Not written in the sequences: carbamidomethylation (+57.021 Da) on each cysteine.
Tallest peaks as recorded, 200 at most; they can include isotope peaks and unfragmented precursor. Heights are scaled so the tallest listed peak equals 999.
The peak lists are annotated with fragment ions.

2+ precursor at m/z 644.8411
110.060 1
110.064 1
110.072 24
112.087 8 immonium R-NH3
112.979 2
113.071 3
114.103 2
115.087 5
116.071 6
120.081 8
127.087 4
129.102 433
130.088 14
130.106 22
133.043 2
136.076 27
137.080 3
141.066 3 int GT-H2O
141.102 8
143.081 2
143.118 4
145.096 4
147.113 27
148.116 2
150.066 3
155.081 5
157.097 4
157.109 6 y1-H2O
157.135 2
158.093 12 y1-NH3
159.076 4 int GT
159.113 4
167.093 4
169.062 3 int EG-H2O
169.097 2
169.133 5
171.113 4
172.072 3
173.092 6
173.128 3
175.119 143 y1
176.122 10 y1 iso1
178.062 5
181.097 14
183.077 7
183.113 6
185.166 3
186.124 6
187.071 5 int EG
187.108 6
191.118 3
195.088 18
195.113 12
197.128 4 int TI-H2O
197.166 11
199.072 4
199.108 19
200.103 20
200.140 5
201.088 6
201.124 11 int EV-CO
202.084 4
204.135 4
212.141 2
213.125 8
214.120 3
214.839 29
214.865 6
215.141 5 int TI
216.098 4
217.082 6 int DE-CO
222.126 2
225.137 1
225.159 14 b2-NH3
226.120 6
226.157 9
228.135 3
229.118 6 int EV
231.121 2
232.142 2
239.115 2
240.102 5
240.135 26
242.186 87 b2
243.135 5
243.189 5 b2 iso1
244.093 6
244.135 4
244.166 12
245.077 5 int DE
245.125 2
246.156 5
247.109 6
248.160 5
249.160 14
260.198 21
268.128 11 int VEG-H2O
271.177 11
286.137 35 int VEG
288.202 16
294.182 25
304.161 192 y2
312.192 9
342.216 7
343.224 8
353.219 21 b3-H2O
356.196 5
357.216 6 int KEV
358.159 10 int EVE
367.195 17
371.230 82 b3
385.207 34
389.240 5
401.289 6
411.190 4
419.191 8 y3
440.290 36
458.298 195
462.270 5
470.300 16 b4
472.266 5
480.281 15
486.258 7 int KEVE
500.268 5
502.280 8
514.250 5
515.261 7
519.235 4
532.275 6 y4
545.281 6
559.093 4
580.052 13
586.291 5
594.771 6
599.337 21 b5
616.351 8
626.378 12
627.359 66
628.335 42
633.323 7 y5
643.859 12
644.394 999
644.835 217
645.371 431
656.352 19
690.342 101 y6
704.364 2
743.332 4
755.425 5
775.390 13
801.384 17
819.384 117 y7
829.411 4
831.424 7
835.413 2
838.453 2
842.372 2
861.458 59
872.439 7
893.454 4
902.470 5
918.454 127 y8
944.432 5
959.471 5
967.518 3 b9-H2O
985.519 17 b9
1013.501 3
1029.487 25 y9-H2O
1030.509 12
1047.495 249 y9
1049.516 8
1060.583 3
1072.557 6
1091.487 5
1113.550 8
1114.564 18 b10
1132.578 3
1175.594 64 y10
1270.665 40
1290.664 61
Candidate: LKEVEGTIDER
Reliability: firm, 99%
Also possible: nothing close
Intensity explained: 29% | Bond coverage: 10 of 10 | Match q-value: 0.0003 | Observed mass: 1287.668 Da

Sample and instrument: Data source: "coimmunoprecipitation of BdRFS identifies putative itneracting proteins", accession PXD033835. The sample comes from Brachypodium distachyon. Sample details: material: leaf; health: healthy; extract: co-immunoprecipitation eluate, in-gel trypsin digest. The proteins underwent trypsin digestion. The instrument in this experiment was Q Exactive HF. Multiply charged fragments may be listed at their singly charged m/z, since the data were charge-deconvoluted.